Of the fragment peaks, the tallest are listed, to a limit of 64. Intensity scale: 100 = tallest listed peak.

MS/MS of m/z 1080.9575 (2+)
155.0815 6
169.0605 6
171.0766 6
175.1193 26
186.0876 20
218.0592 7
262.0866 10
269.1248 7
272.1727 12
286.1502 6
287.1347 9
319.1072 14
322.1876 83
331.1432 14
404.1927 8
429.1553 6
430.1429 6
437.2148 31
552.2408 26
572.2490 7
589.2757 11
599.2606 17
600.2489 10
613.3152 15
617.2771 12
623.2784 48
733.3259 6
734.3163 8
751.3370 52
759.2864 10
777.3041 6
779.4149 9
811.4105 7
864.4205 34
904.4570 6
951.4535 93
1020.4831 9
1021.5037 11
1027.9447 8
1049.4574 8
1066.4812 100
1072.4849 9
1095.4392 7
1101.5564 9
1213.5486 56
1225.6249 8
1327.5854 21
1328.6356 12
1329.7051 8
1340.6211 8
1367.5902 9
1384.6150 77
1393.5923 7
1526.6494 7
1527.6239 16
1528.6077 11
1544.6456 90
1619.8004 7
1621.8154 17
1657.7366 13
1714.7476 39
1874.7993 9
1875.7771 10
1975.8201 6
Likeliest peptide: GQTC(cam)GLC(cam)GNFN(deam)SIQADDFR, near certain, 99%
Modifications: carbamidomethylation on C4, carbamidomethylation on C7 and deamidation on N11
Precursor error: +0.2 ppm
Bond coverage: 17 of 18
Protein: Mucin-5AC (MUC5AC, P98088)
Protein positions: 565-583
Protein's organism: Homo sapiens
Observed mass: 2159.900 Da
Residues whose order the peaks leave open: G1-Q2
Peak labels:
155.0815 6 none
169.0605 6 b2-NH3+
171.0766 6 none
175.1193 26 y1+
186.0876 20 b2+
218.0592 7 int C(cam)G
262.0866 10 int TC(cam)
269.1248 7 b3-H2O+
272.1727 12 none
286.1502 6 none
287.1347 9 b3+
319.1072 14 int TC(cam)G
322.1876 83 y2+
331.1432 14 int C(cam)GL
404.1927 8 none
429.1553 6 b4-H2O+
430.1429 6 b4-NH3+
437.2148 31 y3+
552.2408 26 y4+
572.2490 7 none
589.2757 11 a6+
599.2606 17 b6-H2O+
600.2489 10 b6-NH3+
613.3152 15 none
617.2771 12 b6+
623.2784 48 y5+
733.3259 6 y6-H2O+
734.3163 8 y6-NH3+
751.3370 52 y6+
759.2864 10 b7-H2O+
777.3041 6 b7+
779.4149 9 none
811.4105 7 none
864.4205 34 y7+
904.4570 6 none
951.4535 93 y8+
1020.4831 9 none
1021.5037 11 none
1027.9447 8 none
1049.4574 8 y9-NH3+
1066.4812 100 y9+
1072.4849 9 none
1095.4392 7 b10+
1101.5564 9 none
1213.5486 56 y10+
1225.6249 8 none
1327.5854 21 y11+
1328.6356 12 none
1329.7051 8 none
1340.6211 8 none
1367.5902 9 y12-NH3+
1384.6150 77 y12+
1393.5923 7 none
1526.6494 7 none
1527.6239 16 y13-NH3+
1528.6077 11 none
1544.6456 90 y13+
1619.8004 7 none
1621.8154 17 none
1657.7366 13 y14+
1714.7476 39 y15+
1874.7993 9 none
1875.7771 10 none
1975.8201 6 y17+

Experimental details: Taxon: Homo sapiens. Experimental condition: material: lung tissue; clinical group: lung adenocarcinoma tumor; method: nanoLC-MS/MS, Q Exactive Plus, data-dependent, label-free. Digestion of the proteins employed trypsin. The method of fragmentation was HCD.